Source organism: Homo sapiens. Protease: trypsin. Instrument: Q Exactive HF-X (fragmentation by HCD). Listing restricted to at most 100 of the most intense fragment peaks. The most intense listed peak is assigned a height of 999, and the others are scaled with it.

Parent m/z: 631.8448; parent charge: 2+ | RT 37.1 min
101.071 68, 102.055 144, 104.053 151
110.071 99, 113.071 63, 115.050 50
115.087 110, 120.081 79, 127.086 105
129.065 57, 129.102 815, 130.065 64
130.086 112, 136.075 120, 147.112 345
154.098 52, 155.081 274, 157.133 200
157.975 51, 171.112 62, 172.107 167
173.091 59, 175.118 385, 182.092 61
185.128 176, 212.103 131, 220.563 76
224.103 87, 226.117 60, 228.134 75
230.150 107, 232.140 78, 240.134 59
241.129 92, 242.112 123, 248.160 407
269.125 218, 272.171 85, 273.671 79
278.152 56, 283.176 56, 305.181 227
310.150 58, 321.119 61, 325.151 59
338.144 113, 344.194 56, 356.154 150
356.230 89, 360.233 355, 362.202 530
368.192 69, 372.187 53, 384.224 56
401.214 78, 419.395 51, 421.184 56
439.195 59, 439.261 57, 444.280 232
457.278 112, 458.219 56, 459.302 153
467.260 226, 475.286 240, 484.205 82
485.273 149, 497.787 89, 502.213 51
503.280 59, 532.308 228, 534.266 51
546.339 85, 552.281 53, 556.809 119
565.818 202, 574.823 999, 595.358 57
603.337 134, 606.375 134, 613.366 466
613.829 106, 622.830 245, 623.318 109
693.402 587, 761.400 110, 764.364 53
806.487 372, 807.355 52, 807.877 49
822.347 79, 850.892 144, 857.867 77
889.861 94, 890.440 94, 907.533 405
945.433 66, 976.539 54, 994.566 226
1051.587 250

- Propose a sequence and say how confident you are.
  GGPGSTLSFVGKR, almost certain, 99%

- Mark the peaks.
  115.05 (b2); 120.08 (F immonium); 175.12 (y1); 212.10 (b3); 224.10 (internal PGS-H2O); 241.13 (a4); 242.11 (internal PGS); 269.13 (b4); 338.14 (b5-H2O); 356.15 (b5); 360.23 (y3); 439.20 (b6-H2O); 459.30 (y4); 497.79 (y9(2+)); 552.28 (b7-H2O); 565.82 (y11-H2O(2+)); 574.82 (y11(2+)); 603.34 (y12(2+)); 606.38 (y5); 693.40 (y6); 806.49 (y7); 907.53 (y8); 994.57 (y9); 1051.59 (y10)

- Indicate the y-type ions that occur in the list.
  y1, y3, y4, y5, y6, y7, y8, y9, y10, y11 and y12.

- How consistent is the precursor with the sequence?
  From the calculated m/z, 631.8462, an error of -2.2 ppm follows.

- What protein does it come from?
  Telomerase RNA component interacting RNase (TRIR, Q9BQ61), residues 107 to 119.